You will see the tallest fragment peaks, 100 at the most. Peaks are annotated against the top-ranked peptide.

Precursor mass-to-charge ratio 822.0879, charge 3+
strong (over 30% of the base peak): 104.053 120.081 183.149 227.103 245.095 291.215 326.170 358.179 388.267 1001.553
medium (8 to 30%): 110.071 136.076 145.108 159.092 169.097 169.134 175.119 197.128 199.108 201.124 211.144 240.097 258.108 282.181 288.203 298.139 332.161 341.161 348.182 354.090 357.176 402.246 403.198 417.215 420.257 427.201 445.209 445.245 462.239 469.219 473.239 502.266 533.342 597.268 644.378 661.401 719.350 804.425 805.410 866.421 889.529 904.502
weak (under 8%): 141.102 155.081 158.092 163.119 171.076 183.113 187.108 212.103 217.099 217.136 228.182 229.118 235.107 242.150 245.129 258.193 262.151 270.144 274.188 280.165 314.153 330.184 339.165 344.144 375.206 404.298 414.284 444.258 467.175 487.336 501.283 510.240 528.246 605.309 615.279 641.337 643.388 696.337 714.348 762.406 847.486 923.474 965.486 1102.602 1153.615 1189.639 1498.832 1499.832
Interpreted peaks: 291.215: y1 +K[+144.1021], 420.257: y2 +E, 533.342: y3 +I, 661.401: y4 +Q, 847.486: y5 +W, 904.502: y6 +G, 1001.553: y7 +P, 501.283: y7(2+), 1102.602: y8 +T, 1189.639: y9 +S, 245.095: b2 +[+42.0106]-AM, 358.179: b3 +L, 445.209: b4 +S, 274.188: y1-NH3, 402.246: y2-H2O, 643.388: y4-H2O, 644.378: y4-NH3, 427.201: b4-H2O, 528.246: b5-H2O, 615.279: b6-H2O, 714.348: b7-H2O, 217.099: a2, 330.184: a3, 417.215: a4, 298.139: PEA internal, 326.170: VPE internal, 341.161: PGW internal, 469.219: PGWQ internal, 104.053: Imm-M, 120.081: Imm-F, 159.092: Imm-W, 145.108: tag ion
Sequence: [+42.0106]-AMLSTSVVPEAFSTPGWQIEK[+144.1021] (confidence 0.99)
Modified residues: acetylation on the N-terminus and an iTRAQ 4-plex tag on K21; Calculated monoisotopic mass: 2463.2477 Da; Protein match: Cilia- and flagella-associated protein 107 (Cfap107, Q4KKZ1); Species: Mus musculus

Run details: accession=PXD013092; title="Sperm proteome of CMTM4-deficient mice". The sample was prepared from Mus musculus. Sample conditions: material: sperm; itraq mix: Cmtm4 knockout and wild type. The protease here was trypsin. Source instrument: Q Exactive.